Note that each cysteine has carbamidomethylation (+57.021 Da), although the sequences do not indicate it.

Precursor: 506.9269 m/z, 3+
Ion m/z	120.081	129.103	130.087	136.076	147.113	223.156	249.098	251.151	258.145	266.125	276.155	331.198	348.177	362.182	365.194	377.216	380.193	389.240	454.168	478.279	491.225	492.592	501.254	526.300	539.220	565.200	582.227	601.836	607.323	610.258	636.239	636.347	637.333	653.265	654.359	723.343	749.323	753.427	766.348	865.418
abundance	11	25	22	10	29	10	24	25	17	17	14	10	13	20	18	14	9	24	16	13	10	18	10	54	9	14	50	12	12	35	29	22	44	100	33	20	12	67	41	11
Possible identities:
- [Carbamyl]-GSEHQAIVQHLEK, 99%
Calculated monoisotopic mass: 1517.7587 Da
Mass error: +0.1 ppm
Backbone bonds with an ion: 10 of 12
Protein match: Protein RRP5 homolog (PDCD11, Q14690)
Protein's organism: Homo sapiens
Neutral mass: 1517.759 Da
Residues whose order the peaks leave open: G1-E3
Marked peaks: 129.103 y1-H2O; 130.087 y1-NH3; 147.113 y1; 223.156 int. HL-CO; 251.151 int. HL; 258.145 y2-H2O; 266.125 int. HQ; 276.155 y2; 362.182 int. HLE-H2O; 365.194 int. VQH; 377.216 y6++; 380.193 int. HLE; 389.240 y3; 454.168 b4; 478.279 int. IVQH; 501.254 precursor-NH3+++; 526.300 y4; 565.200 b5-NH3; 582.227 b5; 601.836 y10++; 636.239 b6-NH3; 636.347 y5-H2O; 637.333 y5-NH3; 653.265 b6; 654.359 y5; 749.323 b7-NH3; 753.427 y6; 766.348 b7; 865.418 b8

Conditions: The sample under study is from Homo sapiens. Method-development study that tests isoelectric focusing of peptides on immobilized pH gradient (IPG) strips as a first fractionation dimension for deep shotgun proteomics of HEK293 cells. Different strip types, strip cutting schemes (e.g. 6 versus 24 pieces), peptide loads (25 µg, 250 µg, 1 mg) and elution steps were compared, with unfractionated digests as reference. Conditions of this sample: run type: fraction series; strain: HEK293; material: cells; dose: 250 µg peptide; fraction: 04. Enzymatic digestion was performed using trypsin. The experiment used HCD for fragmentation.